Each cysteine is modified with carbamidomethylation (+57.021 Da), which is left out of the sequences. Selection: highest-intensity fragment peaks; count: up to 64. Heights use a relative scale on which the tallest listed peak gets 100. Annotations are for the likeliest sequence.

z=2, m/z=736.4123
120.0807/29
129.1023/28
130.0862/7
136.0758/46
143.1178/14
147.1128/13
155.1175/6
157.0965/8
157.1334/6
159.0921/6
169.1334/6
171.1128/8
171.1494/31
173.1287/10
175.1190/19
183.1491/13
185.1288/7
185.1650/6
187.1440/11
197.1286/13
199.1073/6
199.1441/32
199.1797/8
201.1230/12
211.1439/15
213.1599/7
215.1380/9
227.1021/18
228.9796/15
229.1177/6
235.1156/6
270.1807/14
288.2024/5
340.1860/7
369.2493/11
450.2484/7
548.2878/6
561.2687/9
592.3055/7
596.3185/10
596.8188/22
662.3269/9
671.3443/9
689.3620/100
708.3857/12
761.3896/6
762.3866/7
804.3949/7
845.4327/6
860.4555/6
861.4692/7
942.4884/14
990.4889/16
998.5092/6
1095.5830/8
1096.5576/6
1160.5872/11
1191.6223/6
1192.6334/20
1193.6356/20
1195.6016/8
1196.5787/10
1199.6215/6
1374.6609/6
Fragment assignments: y1 +K = 147.1128 | y5 = 592.3055 | y6 +P = 689.3620 | y7 +D = 804.3949 | y9 +SV = 990.4889 | y11 +GI = 1160.5872 | b2 +VV = 199.1441 | b4 +LG = 369.2493 | y1-H2O = 129.1023 | y1-NH3 = 130.0862 | y6-H2O = 671.3443 | a2 = 171.1494 | internal VLG = 270.1807 | imm. F = 120.0807
Matches:
#1 VVLGISVDPPFSNK | likely, 70%
#2 VVIGISVDPPFSNK | unlikely, 25%
Mass alone cannot separate the I and L versions.
Precursor neutral mass: 1470.810 Da

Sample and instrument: Sample conditions: organism: Metallosphaera javensis; material: whole cells; treatment: none (host monoculture). The enzyme used for digestion was trypsin. Fragmentation was carried out by HCD, with Orbitrap Exploris 480 as the instrument.